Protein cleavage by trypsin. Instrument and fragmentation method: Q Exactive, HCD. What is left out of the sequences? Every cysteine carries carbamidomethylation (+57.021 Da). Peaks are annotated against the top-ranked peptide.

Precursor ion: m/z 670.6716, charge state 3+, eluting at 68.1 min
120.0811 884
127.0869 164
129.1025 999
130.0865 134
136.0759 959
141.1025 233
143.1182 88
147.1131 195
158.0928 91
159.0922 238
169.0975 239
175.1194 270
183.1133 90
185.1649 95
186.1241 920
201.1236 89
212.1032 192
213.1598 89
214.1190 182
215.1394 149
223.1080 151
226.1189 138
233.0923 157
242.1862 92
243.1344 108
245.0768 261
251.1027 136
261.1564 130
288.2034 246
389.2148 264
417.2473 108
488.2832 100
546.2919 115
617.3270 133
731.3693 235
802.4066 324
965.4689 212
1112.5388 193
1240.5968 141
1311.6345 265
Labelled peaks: immonium F = 120.0811, immonium Y = 136.0759, y1-NH3 = 158.0928, y1 = 175.1194, a2 = 186.1241, b2 = 214.1190, internal-EL-CO = 215.1394, internal-LK = 242.1862, internal-EL = 243.1344, internal-DE = 245.0768, y2 = 288.2034, y3 = 417.2473, y4 = 546.2919, y5 = 617.3270, y6 = 731.3693, y7 = 802.4066, y8 = 965.4689, y9 = 1112.5388, y10 = 1240.5968, y11 = 1311.6345
Likeliest peptide: NVDELKAQFYANAEELR (confidence 0.99)
Formula: C88H136N24O30
Theoretical neutral mass: 2008.9854 Da
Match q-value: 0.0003
Measured neutral mass: 2008.993 Da
Residues the ladder does not order: N1-V2, D3-K6